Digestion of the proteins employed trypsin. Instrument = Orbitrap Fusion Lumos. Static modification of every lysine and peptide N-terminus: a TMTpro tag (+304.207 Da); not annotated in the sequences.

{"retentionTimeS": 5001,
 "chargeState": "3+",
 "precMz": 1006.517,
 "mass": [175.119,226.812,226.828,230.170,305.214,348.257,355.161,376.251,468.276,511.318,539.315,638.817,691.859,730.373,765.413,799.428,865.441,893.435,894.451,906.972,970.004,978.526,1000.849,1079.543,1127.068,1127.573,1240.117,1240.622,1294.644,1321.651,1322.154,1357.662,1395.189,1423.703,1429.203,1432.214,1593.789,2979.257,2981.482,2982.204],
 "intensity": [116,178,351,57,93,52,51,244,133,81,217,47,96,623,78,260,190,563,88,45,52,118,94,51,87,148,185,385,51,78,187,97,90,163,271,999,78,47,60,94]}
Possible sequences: {"AYPEQWQSIVEANNQRPPMWLR": 0.90}
Modifications: only the fixed ones
Molecular formula: C130[13C]7H206N36[15N]2O37S
Monoisotopic mass: 3016.5302 Da
Intensity explained: 39%
Backbone bonds with an ion: 8 of 21
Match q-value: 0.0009
Order taken from the database: P3-E4, Q5-W6, Q7-S8, I9-E11, A12-R16, P17-L21
Ion assignments:
- y1+, 175.119
- intact tag, 305.214
- a1+, 348.257
- PEQ internal, 355.161
- b1+, 376.251
- a2+, 511.318
- b2+, 539.315
- y11++, 691.859
- b4+, 765.413
- y6+, 799.428
- y16++, 970.004
- prec-NH3+++, 1000.849
- b6+, 1079.543
- y18++, 1127.068
- y18++ M+1, 1127.573
- y20++, 1240.117
- y20++ M+1, 1240.622
- b8+, 1294.644
- y21++, 1321.651
- y21++ M+1, 1322.154
- y13-NH3+, 1593.789